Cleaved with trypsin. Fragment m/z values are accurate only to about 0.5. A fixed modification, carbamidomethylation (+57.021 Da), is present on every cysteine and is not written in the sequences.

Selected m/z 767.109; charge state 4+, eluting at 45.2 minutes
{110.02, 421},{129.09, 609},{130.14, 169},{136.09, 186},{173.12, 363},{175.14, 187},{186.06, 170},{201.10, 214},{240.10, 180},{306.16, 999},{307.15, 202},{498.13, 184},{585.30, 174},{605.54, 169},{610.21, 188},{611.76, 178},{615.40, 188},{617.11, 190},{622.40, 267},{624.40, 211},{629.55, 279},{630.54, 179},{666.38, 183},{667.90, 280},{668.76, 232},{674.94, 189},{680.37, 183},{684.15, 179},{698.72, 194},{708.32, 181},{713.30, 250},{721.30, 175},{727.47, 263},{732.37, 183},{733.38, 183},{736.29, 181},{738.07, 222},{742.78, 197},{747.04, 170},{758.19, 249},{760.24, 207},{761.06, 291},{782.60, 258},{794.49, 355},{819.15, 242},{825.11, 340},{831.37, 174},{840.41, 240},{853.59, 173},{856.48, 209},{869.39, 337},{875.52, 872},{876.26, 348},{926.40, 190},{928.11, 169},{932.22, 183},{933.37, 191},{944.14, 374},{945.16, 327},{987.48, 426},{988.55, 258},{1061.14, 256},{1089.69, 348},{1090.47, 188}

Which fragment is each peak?
y1 (175.14), y2 (306.16), y5 (615.40), y7 (840.41), y11++ (667.90), y14++ (825.11), y15++ (875.52), y16++ (944.14), y17++ (987.48), y18++ (1061.14), y19++ (1089.69), y21+++ (794.49), b2 (201.10), b3-H2O (240.10), a2 (173.12), imm H (110.02)

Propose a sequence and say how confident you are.
LSGGQGGESDGFSHTEGQPQRLPQPPDMR
Certainty: 99%

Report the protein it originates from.
RNA-binding protein 33 (Rbm33, Q9CXK9), residues 1050 to 1078.

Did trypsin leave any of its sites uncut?
1, on the C-terminal side of R21.

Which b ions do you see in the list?
b2.

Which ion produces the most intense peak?
m/z 306.16: y2, the last 2 residues (MR), charge 1+.